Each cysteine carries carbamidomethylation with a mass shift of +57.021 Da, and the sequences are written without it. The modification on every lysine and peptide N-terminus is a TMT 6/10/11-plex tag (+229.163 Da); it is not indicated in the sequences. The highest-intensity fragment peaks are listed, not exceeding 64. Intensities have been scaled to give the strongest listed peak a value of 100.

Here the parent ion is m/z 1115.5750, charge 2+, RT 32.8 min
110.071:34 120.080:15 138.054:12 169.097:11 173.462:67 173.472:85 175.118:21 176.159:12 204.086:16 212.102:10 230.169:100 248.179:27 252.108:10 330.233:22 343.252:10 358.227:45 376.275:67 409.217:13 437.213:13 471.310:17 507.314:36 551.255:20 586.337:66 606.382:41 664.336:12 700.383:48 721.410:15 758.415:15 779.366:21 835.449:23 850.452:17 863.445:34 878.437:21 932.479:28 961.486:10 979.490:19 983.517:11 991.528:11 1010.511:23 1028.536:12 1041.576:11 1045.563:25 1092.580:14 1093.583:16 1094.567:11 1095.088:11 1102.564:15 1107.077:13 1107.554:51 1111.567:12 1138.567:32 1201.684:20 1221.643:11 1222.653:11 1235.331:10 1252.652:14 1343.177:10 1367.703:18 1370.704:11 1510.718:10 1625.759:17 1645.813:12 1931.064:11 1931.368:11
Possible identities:
1. QLDNYFQLEEDVMK [firm]
Mods: only the fixed ones | Calculated mass: 2229.1393 Da | Explained intensity: 46% | Measured neutral mass: 2229.135 Da | Order not shown by the fragments: none
What each peak is: Imm-F at 120.080, cleaved tag at 230.169, a1 at 330.233, b1 at 358.227, y1 at 376.275, b2 at 471.310, y2 at 507.314, b3 at 586.337, y3 at 606.382, b4 at 700.383, y4 at 721.410, a5 at 835.449, y5 at 850.452, b5 at 863.445, y6-H2O at 961.486, y6 at 979.490, b6 at 1010.511, y7 at 1092.580, y7 isotope at 1093.583, b7 at 1138.567, y9 at 1367.703

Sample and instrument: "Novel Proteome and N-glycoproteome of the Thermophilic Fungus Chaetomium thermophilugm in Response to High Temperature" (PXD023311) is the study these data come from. This sample is of Thermochaetoides thermophila origin. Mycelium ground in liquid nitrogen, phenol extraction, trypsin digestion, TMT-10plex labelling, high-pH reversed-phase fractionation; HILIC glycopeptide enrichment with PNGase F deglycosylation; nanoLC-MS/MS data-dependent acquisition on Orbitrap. Sample details: strain: CGMCC 3.17990; material: mycelium; medium: CCM medium; time: 3 days growth; temperature: 30, 50 and 55 °C mixed in one TMT set; fraction: 11. Cleavage enzyme: trypsin. Mass spectrometer: Q Exactive Plus. Fragmentation method: HCD.